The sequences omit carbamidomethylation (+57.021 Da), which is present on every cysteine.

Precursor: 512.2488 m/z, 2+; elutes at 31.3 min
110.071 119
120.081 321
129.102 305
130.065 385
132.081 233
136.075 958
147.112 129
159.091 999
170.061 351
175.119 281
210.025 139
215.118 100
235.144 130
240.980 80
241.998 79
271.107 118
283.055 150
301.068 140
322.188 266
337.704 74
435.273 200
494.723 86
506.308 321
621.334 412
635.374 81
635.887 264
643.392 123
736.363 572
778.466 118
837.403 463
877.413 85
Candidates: {"WTDDAIFR": "99%"}
Modified residues: none
Chemical formula: C47H66N12O14
Monoisotopic mass: 1022.4821 Da
Error: +0.9 ppm
Cleavages seen: 7 of 7
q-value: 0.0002
Neutral mass: 1022.483 Da
Residues the ladder does not order: none
Matched peaks:
110.071 119 n/a
120.081 321 imm(F)
129.102 305 n/a
130.065 385 n/a
132.081 233 n/a
136.075 958 n/a
147.112 129 n/a
159.091 999 imm(W)
170.061 351 n/a
175.119 281 y1
210.025 139 n/a
215.118 100 n/a
235.144 130 n/a
240.980 80 n/a
241.998 79 n/a
271.107 118 n/a
283.055 150 n/a
301.068 140 n/a
322.188 266 y2
337.704 74 n/a
435.273 200 y3
494.723 86 n/a
506.308 321 y4
621.334 412 y5
635.374 81 n/a
635.887 264 n/a
643.392 123 n/a
736.363 572 y6
778.466 118 n/a
837.403 463 y7
877.413 85 n/a

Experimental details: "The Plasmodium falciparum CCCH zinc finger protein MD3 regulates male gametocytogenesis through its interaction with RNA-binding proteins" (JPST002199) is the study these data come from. Sample details: organism: Plasmodium falciparum. The peptides result from digestion with trypsin. The method of fragmentation was HCD.